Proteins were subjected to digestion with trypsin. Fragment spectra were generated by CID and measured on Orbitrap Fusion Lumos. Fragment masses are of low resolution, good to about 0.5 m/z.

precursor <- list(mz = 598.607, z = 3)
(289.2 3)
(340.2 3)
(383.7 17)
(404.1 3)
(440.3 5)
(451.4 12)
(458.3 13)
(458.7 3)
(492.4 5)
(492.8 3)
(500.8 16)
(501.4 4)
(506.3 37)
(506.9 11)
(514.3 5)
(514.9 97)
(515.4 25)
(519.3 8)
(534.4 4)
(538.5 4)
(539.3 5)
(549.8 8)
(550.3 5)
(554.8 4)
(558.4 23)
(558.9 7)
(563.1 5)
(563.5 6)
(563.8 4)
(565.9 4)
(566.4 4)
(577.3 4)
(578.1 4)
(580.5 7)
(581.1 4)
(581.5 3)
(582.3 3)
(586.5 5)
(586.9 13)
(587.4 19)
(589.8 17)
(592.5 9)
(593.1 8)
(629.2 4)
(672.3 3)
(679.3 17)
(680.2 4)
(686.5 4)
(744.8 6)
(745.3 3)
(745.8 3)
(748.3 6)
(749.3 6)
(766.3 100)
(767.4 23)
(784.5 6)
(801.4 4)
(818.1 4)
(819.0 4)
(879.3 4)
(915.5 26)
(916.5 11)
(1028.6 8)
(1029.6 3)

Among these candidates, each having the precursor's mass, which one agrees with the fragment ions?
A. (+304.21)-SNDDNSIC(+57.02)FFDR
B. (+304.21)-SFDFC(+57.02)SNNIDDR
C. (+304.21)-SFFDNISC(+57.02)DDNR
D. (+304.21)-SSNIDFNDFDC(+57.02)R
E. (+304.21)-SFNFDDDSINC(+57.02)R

The answer is C. The counts of b and y ions that match are 3 for A, 2 for B, 15 for C, 1 for D and 4 for E.

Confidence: 0.99
Labelled peaks: 289.2 (y2) | 383.7 (y6 2+) | 440.3 (y7 2+) | 458.3 (b5 2+) | 514.9 (b6 2+) | 519.3 (y4) | 539.3 (b2) | 554.8 (y9 2+) | 558.4 (b7 2+) | 679.3 (y5) | 680.2 (y5 13C) | 686.5 (b3) | 766.3 (y6) | 767.4 (y6 13C) | 801.4 (b4) | 879.3 (y7) | 915.5 (b5) | 916.5 (b5 13C) | 1028.6 (b6) | 1029.6 (b6 13C)